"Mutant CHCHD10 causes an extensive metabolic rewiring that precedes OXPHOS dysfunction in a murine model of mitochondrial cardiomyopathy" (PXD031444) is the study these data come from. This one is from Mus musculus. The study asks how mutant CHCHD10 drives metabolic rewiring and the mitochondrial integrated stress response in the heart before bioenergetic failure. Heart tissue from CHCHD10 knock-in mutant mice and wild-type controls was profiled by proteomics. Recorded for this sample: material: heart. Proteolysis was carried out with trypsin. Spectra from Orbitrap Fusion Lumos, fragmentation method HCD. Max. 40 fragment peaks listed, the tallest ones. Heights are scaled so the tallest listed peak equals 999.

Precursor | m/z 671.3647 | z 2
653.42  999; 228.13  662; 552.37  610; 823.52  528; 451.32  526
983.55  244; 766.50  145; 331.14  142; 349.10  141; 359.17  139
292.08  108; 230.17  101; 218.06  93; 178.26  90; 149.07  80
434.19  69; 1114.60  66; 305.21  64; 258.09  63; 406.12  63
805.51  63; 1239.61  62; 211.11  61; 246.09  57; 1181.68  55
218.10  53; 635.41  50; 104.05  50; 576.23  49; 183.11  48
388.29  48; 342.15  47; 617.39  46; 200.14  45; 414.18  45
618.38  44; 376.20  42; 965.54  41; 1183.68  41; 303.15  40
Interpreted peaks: 104.05 (Imm-M), 200.14 (a2), 211.11 (b2-NH3), 218.06 (internal-C[Carbamidomethyl]G), 218.10 (internal-NM-CO), 228.13 (b2), 246.09 (internal-NM), 292.08 (internal-MC[Carbamidomethyl]), 305.21 (whole tag), 331.14 (internal-C[Carbamidomethyl]GL), 342.15 (b3-NH3), 349.10 (internal-MC[Carbamidomethyl]G), 359.17 (b3), 406.12 (internal-NMC[Carbamidomethyl]), 451.32 (y1), 552.37 (y2), 576.23 (b5), 635.41 (y3-H2O), 653.42 (y3), 766.50 (y4), 805.51 (y5-H2O), 823.52 (y5), 965.54 (y6-H2O), 983.55 (y6), 1114.60 (y7)
Peptide candidates:
- INMC[Carbamidomethyl]GLTTK[TMTpro] - high, 99%
PTMs: carbamidomethylation on C4 and a TMTpro tag on K9; Calculated mass: 1340.7117 Da; Error: +2.4 ppm; Bonds covered: 7 of 8; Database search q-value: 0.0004; Source protein: Aspartate aminotransferase, cytoplasmic (Got1, P05201); Protein's organism: Mus musculus; Measured neutral mass: 1340.715 Da